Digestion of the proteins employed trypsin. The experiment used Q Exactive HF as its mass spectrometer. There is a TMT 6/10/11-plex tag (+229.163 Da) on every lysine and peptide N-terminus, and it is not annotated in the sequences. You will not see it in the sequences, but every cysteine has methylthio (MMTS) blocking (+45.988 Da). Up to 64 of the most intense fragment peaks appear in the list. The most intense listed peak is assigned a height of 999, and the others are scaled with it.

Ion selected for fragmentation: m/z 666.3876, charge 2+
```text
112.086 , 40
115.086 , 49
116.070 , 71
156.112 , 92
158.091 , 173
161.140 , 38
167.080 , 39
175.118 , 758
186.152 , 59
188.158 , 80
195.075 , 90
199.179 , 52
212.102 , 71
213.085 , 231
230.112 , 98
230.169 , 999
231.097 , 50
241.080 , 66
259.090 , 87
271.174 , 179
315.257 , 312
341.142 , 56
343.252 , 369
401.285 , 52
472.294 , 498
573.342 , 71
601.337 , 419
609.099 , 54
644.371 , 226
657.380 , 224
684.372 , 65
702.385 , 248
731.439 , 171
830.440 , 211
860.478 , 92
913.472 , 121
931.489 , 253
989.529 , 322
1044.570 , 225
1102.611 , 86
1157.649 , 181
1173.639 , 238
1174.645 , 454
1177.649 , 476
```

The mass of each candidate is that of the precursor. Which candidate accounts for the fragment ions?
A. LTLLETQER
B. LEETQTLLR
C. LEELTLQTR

B fits best. Matches (b and y ions) = 4 for A, 13 for B and 8 for C.

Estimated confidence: very high
Fragment annotation: 175.118 y(1), 401.285 y(3), 731.439 y(6), 860.478 y(7), 989.529 y(8), 343.252 b(1), 472.294 b(2), 601.337 b(3), 702.385 b(4), 830.440 b(5), 931.489 b(6), 1044.570 b(7), 1157.649 b(8), 158.091 y(1)-NH3, 271.174 y(2)-NH3, 684.372 b(4)-H2O, 913.472 b(6)-H2O, 315.257 a(1), 573.342 a(3), 657.380 p-H2O^2+, 212.102 internal TQ-H2O, 213.085 internal ET-H2O, 230.112 internal TQ, 231.097 internal ET, 241.080 internal EE-H2O, 259.090 internal EE, 112.086 imm(R-NH3), 230.169 whole tag